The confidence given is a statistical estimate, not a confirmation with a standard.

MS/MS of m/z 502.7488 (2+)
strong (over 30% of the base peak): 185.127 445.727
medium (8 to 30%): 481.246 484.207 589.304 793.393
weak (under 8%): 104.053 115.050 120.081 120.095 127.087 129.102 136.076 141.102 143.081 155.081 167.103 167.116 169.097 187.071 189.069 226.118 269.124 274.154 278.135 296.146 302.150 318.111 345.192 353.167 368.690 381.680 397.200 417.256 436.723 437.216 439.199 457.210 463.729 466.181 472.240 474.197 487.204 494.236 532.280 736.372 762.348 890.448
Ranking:
1. [+43.0058]-APGFGDNRK: 0.99
Modifications: carbamylation on the N-terminus; Calculated monoisotopic mass: 1003.4835 Da; Mass error: -0.5 ppm; Bonds covered: 6 of 8; Source protein: 60 kDa heat shock protein, mitochondrial (HSPD1, P10809); Taxon: Homo sapiens; Neutral mass: 1003.483 Da; Stretches of unproven order: N7-K9
Assignments: 417.256 -> y3, 532.280 -> y4, 589.304 -> y5, 736.372 -> y6, 368.690 -> y6^2, 793.393 -> y7, 397.200 -> y7^2, 890.448 -> y8, 445.727 -> y8^2, 115.050 -> b1, 269.124 -> b3, 129.102 -> y1-18, 436.723 -> y8-18^2, 437.216 -> y8-17^2, 494.236 -> precursor-17^2, 127.087 -> internal PG-28, 155.081 -> internal PG, 302.150 -> internal PGF, 474.197 -> internal PGFGD, 120.081 -> immonium F

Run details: Sample species: Homo sapiens. Conditions of this sample: material: cells; strain: 143B.TK- and its rho0 derivative (mixed); method: SILAC labelling, Q Exactive; silac mix: rho0 cells versus parental 143B.TK- cells. Protease for the digest: trypsin. The data were collected using HCD fragmentation.